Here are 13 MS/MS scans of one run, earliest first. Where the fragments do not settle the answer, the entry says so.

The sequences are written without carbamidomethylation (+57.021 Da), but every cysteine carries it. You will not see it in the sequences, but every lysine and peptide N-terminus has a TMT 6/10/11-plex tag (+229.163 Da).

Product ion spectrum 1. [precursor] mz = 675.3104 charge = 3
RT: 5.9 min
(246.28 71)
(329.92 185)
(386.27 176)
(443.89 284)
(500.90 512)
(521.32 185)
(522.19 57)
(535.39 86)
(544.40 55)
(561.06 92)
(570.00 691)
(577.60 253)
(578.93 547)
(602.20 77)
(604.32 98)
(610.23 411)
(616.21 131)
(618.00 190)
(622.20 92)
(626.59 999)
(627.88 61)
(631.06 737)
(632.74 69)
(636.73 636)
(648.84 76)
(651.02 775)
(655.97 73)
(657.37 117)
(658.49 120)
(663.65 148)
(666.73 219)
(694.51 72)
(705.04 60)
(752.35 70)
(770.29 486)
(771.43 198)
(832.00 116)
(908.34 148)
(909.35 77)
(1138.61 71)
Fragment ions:
246.28 → y2+
329.92 → b4++
443.89 → b6++
500.90 → b7++
521.32 → b3+
522.19 → b3+ M+1
535.39 → b8-H2O++
544.40 → b8++
570.00 → y11++
578.93 → b9-H3PO4++
616.21 → y6+
655.97 → b11-H3PO4++
658.49 → b4+
770.29 → y8+
1138.61 → y11+
Hits: {"GPHHLDNSS[Phospho]PGPGSEAR": 0.90, "GPHHLDNS[Phospho]SPGPGSEAR": 0.05}
The peaks do not settle the modification site.
Protein match: Ataxin-2-like protein (ATXN2L, Q8WWM7); Residues whose order the peaks leave open: G1-H3, L5-D6, P10-G11, P12-E15, A16-R17

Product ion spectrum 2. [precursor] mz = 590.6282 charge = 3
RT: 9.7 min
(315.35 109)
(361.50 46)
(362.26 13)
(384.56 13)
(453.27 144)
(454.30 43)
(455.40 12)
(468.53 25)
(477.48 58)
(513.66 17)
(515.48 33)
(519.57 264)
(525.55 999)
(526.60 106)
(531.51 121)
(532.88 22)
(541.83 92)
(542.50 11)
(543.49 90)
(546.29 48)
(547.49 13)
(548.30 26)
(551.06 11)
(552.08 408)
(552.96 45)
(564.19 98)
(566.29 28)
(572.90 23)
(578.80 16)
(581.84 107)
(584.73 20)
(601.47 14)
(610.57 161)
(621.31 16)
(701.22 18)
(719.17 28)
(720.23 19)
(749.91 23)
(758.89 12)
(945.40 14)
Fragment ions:
315.35 → y3++
453.27 → b3-H3PO4+
454.30 → b3-H3PO4+ M+1
477.48 → y7-H3PO4++
515.48 → y2-NH3+
610.57 → y9++
719.17 → b5+
Hits: {"GPS[Phospho]PAPASS[Phospho]PKR": 0.80, "GPS[Phospho]PAPAS[Phospho]SPKR": 0.20}
The peaks do not settle the modification site.
Protein match: Splicing factor, arginine/serine-rich 19 (SCAF1, Q9H7N4)

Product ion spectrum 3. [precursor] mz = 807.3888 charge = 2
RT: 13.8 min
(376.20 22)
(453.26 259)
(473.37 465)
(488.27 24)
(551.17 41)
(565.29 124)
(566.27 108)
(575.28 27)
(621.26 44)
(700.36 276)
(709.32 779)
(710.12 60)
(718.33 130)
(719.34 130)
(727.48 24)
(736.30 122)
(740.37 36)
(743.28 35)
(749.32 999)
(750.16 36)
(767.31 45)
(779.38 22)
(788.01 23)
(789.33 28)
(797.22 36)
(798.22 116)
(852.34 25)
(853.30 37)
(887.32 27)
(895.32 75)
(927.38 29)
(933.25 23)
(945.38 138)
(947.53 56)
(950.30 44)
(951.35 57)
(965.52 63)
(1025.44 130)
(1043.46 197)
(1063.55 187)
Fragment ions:
376.20 → y1+
453.26 → b3-H3PO4+
473.37 → y2+
551.17 → b3+
621.26 → b5-H3PO4+
700.36 → y5-H3PO4+
709.32 → y4-H2O+
718.33 → b6-H3PO4+
719.34 → b5+
727.48 → y4+
789.33 → b7-H3PO4+
887.32 → b7+
895.32 → y6+
965.52 → y8-H3PO4+
1043.46 → b9-H3PO4+
1063.55 → y8+
Hits: {"GPS[Phospho]PAPASS[Phospho]PK": 0.90, "GPS[Phospho]PAPAS[Phospho]SPK": 0.05}
The peaks do not settle the modification site.
Protein match: Splicing factor, arginine/serine-rich 19 (SCAF1, Q9H7N4); Residues whose order the peaks leave open: G1-S3, P4-A5, P6-A7, S8-S9

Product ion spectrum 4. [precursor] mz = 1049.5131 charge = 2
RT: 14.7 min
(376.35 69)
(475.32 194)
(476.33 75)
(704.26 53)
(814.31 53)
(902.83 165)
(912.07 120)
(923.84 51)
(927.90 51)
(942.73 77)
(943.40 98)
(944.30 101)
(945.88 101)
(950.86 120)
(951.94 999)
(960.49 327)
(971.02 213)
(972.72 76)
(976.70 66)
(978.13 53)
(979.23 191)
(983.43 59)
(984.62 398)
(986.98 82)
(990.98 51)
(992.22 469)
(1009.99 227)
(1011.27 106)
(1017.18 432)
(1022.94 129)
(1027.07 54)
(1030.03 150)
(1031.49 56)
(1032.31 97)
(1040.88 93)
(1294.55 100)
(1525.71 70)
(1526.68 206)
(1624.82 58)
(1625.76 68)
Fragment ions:
376.35 → y1+
475.32 → y2+
476.33 → y2+ M+1
704.26 → y4+
814.31 → b5+
943.40 → b6+
1525.71 → b12-H3PO4+
1624.82 → b13-H3PO4+
1625.76 → b13-H3PO4+ M+1
Hits: {"AQQQEEQGS[Phospho]VNDVK": 0.90}
Protein match: Ribosomal biogenesis protein LAS1L (LAS1L, Q9Y4W2); Residues whose order the peaks leave open: A1-E5, Q7-V10, N11-D12

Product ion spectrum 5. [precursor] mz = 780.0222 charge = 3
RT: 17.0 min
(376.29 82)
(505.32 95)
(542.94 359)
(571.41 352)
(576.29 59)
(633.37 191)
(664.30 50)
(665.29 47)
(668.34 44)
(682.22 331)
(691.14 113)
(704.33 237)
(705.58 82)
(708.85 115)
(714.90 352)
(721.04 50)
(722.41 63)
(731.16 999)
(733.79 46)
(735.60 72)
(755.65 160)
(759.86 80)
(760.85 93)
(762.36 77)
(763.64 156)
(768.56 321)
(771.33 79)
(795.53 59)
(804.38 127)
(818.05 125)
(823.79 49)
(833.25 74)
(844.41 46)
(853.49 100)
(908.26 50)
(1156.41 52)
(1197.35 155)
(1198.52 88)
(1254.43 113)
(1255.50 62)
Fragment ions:
376.29 → y1+
505.32 → y2+
542.94 → y9++
571.41 → y10++
576.29 → y3+
633.37 → y4+
664.30 → y12++
704.33 → y5+ or b15-H3PO4++
804.38 → b17-H3PO4++
818.05 → b16++
844.41 → b17-H2O++
853.49 → b17++ or y16-H2O++
908.26 → b19-H2O++
1156.41 → b12-H3PO4+
1197.35 → b11+
1198.52 → b11+ M+1
1254.43 → b12+
1255.50 → b12+ M+1
Hits: {"GAAEGS[Phospho]GGDGEGPPGEAGAEK": 0.90}
Protein match: Homeobox protein Hox-D11 (HOXD11, P31277); Residues whose order the peaks leave open: G1-D9, G10-E11, P13-E16

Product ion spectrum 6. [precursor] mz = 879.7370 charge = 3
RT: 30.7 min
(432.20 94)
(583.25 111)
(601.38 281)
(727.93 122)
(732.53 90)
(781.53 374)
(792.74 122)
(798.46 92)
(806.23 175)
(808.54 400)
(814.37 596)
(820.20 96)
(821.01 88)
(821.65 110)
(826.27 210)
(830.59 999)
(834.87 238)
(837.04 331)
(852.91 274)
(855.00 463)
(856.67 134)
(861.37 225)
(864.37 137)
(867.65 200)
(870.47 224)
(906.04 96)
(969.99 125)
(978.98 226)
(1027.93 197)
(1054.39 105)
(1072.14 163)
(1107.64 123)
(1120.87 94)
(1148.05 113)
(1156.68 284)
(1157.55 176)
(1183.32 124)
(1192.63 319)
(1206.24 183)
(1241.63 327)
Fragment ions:
432.20 → b2+
583.25 → y6+
601.38 → b10++
727.93 → b13-H3PO4++
792.74 → b14-H3PO4++
906.04 → b15++
978.98 → b17-H3PO4++
1027.93 → b17++
1072.14 → b19-H3PO4++
1107.64 → b20-H3PO4++
1120.87 → b19++
1156.68 → b20++
1192.63 → b22-H3PO4++
1206.24 → b21++
1241.63 → b22++
Hits: {"TTPPPGRPPAPSS[Phospho]EEEDGEAVAH": 0.70, "TTPPPGRPPAPS[Phospho]SEEEDGEAVAH": 0.30}
The peaks do not settle the modification site.
Protein match: Protein LRATD2 (LRATD2, Q96KN1)

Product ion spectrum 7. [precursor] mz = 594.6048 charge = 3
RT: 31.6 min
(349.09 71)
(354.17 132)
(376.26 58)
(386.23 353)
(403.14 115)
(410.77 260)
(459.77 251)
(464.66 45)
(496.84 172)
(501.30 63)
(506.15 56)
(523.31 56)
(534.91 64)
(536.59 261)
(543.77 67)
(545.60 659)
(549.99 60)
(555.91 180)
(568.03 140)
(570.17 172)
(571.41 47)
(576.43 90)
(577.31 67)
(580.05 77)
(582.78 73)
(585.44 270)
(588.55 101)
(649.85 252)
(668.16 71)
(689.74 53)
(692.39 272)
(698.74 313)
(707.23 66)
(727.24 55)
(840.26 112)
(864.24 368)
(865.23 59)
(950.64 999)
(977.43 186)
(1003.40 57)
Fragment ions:
354.17 → y7-H3PO4++
386.23 → y4+
403.14 → y7++
410.77 → y8-H3PO4++
459.77 → y8++
496.84 → y10-H3PO4++
501.30 → y5+
506.15 → b2+
545.60 → y10++
570.17 → y6-H3PO4+
588.55 → p-H2O+++
649.85 → b10-H3PO4++
668.16 → y6+
689.74 → b10-H2O++
692.39 → b4+
698.74 → b10++
707.23 → y7-H3PO4+
864.24 → b6+
865.23 → b6+ M+1
977.43 → b7+
Hits: {"YLADGDLHS[Phospho]DGPGR": 0.99}
Protein match: Claspin (CLSPN, Q9HAW4); Residues whose order the peaks leave open: Y1-L2, A3-D4, G5-D6, G11-R14

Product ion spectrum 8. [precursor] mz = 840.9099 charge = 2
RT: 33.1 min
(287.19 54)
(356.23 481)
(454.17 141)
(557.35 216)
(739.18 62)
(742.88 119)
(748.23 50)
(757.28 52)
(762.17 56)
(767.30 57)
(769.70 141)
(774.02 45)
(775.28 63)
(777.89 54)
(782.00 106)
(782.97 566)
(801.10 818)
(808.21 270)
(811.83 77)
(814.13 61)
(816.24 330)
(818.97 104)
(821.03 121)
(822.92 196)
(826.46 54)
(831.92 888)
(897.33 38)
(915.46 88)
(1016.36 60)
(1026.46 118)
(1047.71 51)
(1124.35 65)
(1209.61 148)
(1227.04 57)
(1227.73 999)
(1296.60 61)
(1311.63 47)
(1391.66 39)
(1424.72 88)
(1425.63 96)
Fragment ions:
287.19 → b1+
356.23 → b2-H3PO4+
454.17 → b2+
557.35 → y5+
748.23 → b5-H2O+
757.28 → y7+
831.92 → p-H2O++
915.46 → y9+
1026.46 → b9-H3PO4+
1124.35 → b9+
1209.61 → y12-H2O+
1227.73 → y12+
1311.63 → b12-H3PO4+
1391.66 → b12-H2O+
Hits: {"GS[Phospho]PNTASAEATLPR": 0.99}
Protein match: Integrator complex assembly factor BRAT1 (BRAT1, Q6PJG6); Residues whose order the peaks leave open: P3-T5, A6-S7, A8-E9, A10-R14

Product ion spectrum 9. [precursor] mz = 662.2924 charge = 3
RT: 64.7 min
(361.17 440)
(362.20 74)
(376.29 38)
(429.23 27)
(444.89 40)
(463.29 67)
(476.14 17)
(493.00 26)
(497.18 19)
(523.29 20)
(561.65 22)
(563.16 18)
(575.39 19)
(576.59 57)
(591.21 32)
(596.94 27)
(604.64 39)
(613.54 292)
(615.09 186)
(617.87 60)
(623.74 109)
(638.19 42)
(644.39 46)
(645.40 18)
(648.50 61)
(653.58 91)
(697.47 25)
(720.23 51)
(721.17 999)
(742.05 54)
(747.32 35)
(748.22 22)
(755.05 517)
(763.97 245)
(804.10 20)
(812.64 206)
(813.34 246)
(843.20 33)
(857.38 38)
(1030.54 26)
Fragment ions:
361.17 → y2+
362.20 → y2+ M+1
429.23 → y6++
476.14 → y3+
591.21 → y4+
720.23 → y5+
747.32 → b5+
748.22 → b5+ M+1
755.05 → b11++
763.97 → b12-H3PO4++
813.34 → b12++
857.38 → y6+
1030.54 → b8-H3PO4+
Hits: {"AMSEVTS[Phospho]LHEDDWR": 0.65, "AMSEVT[Phospho]SLHEDDWR": 0.35}
The peaks do not settle the modification site.
Protein match: Lipolysis-stimulated lipoprotein receptor (LSR, Q86X29)

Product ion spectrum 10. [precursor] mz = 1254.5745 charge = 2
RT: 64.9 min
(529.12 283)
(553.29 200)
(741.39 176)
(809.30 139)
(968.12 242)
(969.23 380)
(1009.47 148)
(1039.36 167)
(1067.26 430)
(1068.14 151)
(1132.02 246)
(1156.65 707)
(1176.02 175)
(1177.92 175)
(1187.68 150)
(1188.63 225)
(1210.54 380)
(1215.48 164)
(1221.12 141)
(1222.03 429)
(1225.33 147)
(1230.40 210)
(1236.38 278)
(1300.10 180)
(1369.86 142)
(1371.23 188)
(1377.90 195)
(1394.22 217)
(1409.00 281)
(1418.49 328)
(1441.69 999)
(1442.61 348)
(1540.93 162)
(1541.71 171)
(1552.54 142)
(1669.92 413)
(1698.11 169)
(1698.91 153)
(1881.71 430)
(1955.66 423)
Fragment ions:
529.12 → b3-H3PO4+
553.29 → y5+
741.39 → b5-H3PO4+
809.30 → y7+
968.12 → b6+
969.23 → b7-H3PO4+
1009.47 → y9+
1039.36 → a7+
1067.26 → b7+
1068.14 → b7+ M+1
1156.65 → y10+
1441.69 → y13+
1442.61 → y13+ M+1
1540.93 → y14+
1669.92 → y15+
1881.71 → y17+
1955.66 → b15+
Hits: {"DDS[Phospho]PDEVPSTFTVQQPPPSR": 0.90}
Residues whose order the peaks leave open: D1-S3, P4-D5, P8-T10, T12-V13, P16-R20

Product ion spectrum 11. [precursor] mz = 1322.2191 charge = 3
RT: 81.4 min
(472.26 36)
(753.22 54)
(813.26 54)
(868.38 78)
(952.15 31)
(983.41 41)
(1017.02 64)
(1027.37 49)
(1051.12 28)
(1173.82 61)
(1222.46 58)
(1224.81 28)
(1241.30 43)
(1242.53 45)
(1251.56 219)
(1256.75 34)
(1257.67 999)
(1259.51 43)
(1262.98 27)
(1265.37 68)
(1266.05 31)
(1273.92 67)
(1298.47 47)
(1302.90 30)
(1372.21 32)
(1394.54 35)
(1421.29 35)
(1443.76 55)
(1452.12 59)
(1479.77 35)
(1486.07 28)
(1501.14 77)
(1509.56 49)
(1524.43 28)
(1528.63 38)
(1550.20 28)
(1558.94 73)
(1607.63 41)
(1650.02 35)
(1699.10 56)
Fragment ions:
472.26 → b2+
753.22 → y4+
813.26 → b5+
868.38 → y5+
1027.37 → b7+
1051.12 → b14-H3PO4++
1256.75 → b17-H3PO4++
1259.51 → a9+
1266.05 → y16-H2O++
Hits: {"EIPEDVDMEEEKES[Phospho]EDS[Phospho]DEENDFTEK": 0.55, "EIPEDVDMEEEKES[Phospho]EDSDEENDFT[Phospho]EK": 0.20, "EIPEDVDMEEEKESEDS[Phospho]DEENDFT[Phospho]EK": 0.15}
The peaks do not settle the modification site.
Protein match: WD repeat-containing protein 75 (WDR75, Q8IWA0)

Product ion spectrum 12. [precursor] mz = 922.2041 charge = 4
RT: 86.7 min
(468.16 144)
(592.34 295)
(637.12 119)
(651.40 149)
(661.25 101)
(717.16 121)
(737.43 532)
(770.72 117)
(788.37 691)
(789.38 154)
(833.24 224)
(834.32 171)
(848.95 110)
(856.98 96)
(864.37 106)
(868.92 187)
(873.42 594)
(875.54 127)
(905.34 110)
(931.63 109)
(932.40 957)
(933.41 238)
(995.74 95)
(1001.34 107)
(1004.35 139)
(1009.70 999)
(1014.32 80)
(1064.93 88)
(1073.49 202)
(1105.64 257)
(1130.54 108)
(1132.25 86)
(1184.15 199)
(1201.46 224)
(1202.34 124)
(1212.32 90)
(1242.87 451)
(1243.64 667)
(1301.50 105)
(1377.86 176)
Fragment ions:
637.12 → b3+
651.40 → y12++
788.37 → y7+
789.38 → y7+ M+1
833.24 → b5+
932.40 → b6+
933.41 → b6+ M+1
1004.35 → y9+
1009.70 → y19++
1073.49 → y20++
1130.54 → b8+
1184.15 → b20-H2O++
1201.46 → b9+
1202.34 → b9+ M+1
1242.87 → y23++
1301.50 → y12+
1377.86 → y26++
Hits: {"T[Phospho]PEPVVPTAPELQPSTSTDQPVTSEPTSQVTR": 0.90}
Protein match: Mediator of DNA damage checkpoint protein 1 (MDC1, Q14676); Residues whose order the peaks leave open: T1-E3, P4-V5, P7-T8, P10-L12, P14-Q20, P21-T23, S24-E25, P26-R32

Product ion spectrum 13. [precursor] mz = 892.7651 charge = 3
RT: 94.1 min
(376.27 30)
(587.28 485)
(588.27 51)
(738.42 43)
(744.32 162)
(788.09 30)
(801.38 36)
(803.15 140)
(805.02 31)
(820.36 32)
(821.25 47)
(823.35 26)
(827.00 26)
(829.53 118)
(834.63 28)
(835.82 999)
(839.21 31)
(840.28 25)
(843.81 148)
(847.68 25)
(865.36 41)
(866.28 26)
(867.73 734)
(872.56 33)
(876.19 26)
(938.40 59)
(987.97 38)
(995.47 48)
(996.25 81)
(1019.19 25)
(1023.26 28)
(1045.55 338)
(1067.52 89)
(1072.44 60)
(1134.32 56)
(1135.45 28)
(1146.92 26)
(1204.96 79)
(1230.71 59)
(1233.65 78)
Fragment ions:
376.27 → y1+
587.28 → y3+
588.27 → y3+ M+1
744.32 → b4+
801.38 → y5+
829.53 → a5+
938.40 → b13++
996.25 → b14++ or b15-H3PO4++
1045.55 → b15++
1067.52 → b7+
1230.71 → b8+
Hits: {"QQEELPIYSS[Phospho]DFEDVPNK": 0.45, "QQEELPIYS[Phospho]SDFEDVPNK": 0.40}
The peaks do not settle the modification site.
Protein match: Histone-lysine N-methyltransferase SETD2 (SETD2, Q9BYW2)

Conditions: Organism(s): Homo sapiens. The study examines how short (3 h) amino acid withdrawal remodels the phosphoproteome of cytosolic and nuclear fractions of HEK293T cells. Fractionated samples from fed and starved cells were combined by TMT labelling, enriched for phosphopeptides and split into high-pH fractions. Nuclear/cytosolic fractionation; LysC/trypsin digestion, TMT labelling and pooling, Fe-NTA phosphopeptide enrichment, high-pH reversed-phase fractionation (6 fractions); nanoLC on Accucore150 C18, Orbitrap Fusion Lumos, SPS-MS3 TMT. The sample: strain: HEK293T; material: cells; extract: phosphopeptide enrichment (Fe-NTA); fraction: 3. Proteins were cut into peptides with trypsin. Mass spectrometer: Orbitrap Fusion Lumos. Fragmentation method: CID. Fragments were measured at unit resolution, so match them within 0.5 m/z.